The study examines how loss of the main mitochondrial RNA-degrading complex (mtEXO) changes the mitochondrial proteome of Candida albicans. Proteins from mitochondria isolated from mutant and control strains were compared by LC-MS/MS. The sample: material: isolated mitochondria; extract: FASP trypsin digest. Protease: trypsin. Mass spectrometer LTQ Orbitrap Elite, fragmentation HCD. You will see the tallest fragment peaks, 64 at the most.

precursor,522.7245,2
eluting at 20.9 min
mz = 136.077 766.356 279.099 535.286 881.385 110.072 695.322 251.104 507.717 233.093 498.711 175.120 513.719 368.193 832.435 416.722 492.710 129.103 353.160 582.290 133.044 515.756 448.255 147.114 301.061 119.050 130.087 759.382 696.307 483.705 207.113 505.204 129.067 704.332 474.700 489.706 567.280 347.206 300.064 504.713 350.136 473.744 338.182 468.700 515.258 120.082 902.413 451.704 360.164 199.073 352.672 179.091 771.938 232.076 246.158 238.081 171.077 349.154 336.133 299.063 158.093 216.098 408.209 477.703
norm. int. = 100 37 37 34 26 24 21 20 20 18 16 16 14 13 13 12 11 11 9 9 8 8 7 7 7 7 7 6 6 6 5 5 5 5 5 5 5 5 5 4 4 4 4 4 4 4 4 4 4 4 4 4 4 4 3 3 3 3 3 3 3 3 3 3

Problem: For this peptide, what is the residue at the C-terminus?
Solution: The residue is arginine (R).

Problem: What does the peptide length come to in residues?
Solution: Residues: 9.

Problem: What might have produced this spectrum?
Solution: {"YDAC[Carbamidomethyl]STTAR": "near certain, 99%"}

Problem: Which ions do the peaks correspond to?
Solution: {"immonium Y": 136.077, "y7": 766.356, "b2": 279.099, "y5": 535.286, "y8": 881.385, "y6": 695.322, "a2": 251.104, "y1": 175.120, "precursor-H2O++": 513.719, "immonium C(cam)": 133.044, "y4": 448.255, "y3": 347.206, "b3": 350.136, "internal AC[Carbamidomethyl]": 232.076, "y2": 246.158, "y1-NH3": 158.093}